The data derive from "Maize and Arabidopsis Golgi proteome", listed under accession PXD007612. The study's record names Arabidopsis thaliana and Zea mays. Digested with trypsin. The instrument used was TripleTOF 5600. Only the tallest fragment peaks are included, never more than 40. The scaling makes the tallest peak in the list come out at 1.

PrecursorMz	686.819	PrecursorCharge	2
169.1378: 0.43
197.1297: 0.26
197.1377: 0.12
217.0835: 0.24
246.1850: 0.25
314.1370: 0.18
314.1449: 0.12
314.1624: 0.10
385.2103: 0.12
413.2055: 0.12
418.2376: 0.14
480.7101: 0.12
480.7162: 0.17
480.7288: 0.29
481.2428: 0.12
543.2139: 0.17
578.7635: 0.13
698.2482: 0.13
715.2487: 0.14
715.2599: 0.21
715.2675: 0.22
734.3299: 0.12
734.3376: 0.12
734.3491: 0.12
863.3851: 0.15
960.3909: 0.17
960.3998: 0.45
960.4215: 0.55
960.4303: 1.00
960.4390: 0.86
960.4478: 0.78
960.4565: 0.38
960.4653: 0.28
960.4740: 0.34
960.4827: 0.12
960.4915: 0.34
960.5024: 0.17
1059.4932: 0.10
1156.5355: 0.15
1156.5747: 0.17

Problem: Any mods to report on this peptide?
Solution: No, there is none to report.

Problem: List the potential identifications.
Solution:
#1 SEPVPESNDGDVK (firm, 99%)

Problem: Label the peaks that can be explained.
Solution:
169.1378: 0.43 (?)
197.1297: 0.26 (?)
197.1377: 0.12 (?)
217.0835: 0.24 (b2)
246.1850: 0.25 (y2)
314.1370: 0.18 (b3)
314.1449: 0.12 (?)
314.1624: 0.10 (?)
385.2103: 0.12 (a4)
413.2055: 0.12 (b4)
418.2376: 0.14 (y4)
480.7101: 0.12 (?)
480.7162: 0.17 (y9^2)
480.7288: 0.29 (?)
481.2428: 0.12 (?)
543.2139: 0.17 (int. PESND)
578.7635: 0.13 (y11^2)
698.2482: 0.13 (?)
715.2487: 0.14 (?)
715.2599: 0.21 (?)
715.2675: 0.22 (?)
734.3299: 0.12 (y7)
734.3376: 0.12 (?)
734.3491: 0.12 (?)
863.3851: 0.15 (y8)
960.3909: 0.17 (?)
960.3998: 0.45 (?)
960.4215: 0.55 (?)
960.4303: 1.00 (y9)
960.4390: 0.86 (?)
960.4478: 0.78 (?)
960.4565: 0.38 (?)
960.4653: 0.28 (?)
960.4740: 0.34 (?)
960.4827: 0.12 (?)
960.4915: 0.34 (?)
960.5024: 0.17 (?)
1059.4932: 0.10 (y10)
1156.5355: 0.15 (y11)
1156.5747: 0.17 (?)

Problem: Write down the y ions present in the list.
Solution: y2, y4, y7, y8, y9, y10 and y11.